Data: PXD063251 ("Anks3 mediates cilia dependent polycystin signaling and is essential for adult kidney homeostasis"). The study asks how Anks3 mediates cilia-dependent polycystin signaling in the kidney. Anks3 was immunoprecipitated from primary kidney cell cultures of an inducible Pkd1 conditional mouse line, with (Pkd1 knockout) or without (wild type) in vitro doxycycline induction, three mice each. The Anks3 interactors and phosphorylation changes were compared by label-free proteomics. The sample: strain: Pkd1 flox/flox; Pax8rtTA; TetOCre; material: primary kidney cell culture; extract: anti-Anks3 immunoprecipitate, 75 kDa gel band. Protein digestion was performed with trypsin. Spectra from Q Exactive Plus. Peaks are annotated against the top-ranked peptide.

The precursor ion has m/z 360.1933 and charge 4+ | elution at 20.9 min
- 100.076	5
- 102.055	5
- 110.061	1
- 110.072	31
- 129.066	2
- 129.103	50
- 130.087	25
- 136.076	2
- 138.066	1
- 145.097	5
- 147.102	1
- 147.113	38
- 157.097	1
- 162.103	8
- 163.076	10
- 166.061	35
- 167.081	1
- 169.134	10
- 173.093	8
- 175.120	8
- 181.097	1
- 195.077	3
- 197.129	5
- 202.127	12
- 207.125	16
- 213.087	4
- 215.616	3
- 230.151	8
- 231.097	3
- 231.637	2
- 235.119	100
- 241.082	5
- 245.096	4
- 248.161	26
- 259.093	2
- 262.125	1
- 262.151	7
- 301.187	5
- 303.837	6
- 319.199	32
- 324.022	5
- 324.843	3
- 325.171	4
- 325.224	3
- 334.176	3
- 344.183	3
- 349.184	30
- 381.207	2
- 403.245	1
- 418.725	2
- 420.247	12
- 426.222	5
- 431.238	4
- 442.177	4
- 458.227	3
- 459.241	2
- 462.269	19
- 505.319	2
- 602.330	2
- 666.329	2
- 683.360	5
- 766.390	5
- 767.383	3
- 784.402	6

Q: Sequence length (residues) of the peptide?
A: Its length is 13 residues.

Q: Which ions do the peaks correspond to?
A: 147.11 y1, 248.16 y2, 319.20 y3, 420.25 y4, 602.33 y11++, 235.12 b2, 431.24 b4, 459.24 b8++, 129.10 y1-H2O, 130.09 y1-NH3, 230.15 y2-H2O, 301.19 y3-H2O, 207.13 a2, 403.25 a4, 145.10 int TA-CO, 169.13 int PV-CO, 173.09 int TA, 197.13 int PV, 245.10 int PM(ox), 325.22 int PVK, 683.36 int PVKPM(ox)N, 110.07 imm. H

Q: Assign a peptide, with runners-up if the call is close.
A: PHPVKPM(ox)NTTATK
P(correct): 95%